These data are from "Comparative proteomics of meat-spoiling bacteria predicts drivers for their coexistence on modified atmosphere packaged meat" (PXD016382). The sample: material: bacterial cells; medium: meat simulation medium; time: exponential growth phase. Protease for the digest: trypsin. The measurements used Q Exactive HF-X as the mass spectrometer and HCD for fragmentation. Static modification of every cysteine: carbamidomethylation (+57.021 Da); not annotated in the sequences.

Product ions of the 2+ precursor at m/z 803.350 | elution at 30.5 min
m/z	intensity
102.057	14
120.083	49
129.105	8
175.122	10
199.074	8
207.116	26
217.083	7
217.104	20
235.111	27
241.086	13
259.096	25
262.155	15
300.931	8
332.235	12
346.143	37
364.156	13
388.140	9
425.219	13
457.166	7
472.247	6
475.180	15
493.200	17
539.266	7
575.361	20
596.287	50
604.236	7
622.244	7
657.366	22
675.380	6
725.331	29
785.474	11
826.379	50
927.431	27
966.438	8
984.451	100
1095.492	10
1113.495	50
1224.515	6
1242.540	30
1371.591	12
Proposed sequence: FSEEEGTTEGNYSR
Reliability: very strong, 99%
Mods: none
Calculated monoisotopic mass: 1604.6591 Da
Bond coverage: 12 of 13
Precursor neutral mass: 1604.685 Da
Fragment assignments: 102.057 E immonium, 120.083 F immonium, 175.122 y1, 207.116 a2, 235.111 b2, 241.086 int EE-H2O, 259.096 int EE, 262.155 y2, 346.143 b3-H2O, 364.156 b3, 388.140 int EEE, 425.219 y3, 493.200 b4, 539.266 y4, 596.287 y5, 604.236 b5-H2O, 622.244 b5, 725.331 y6, 826.379 y7, 927.431 y8, 966.438 y9-H2O, 984.451 y9, 1095.492 y10-H2O, 1113.495 y10, 1242.540 y11, 1371.591 y12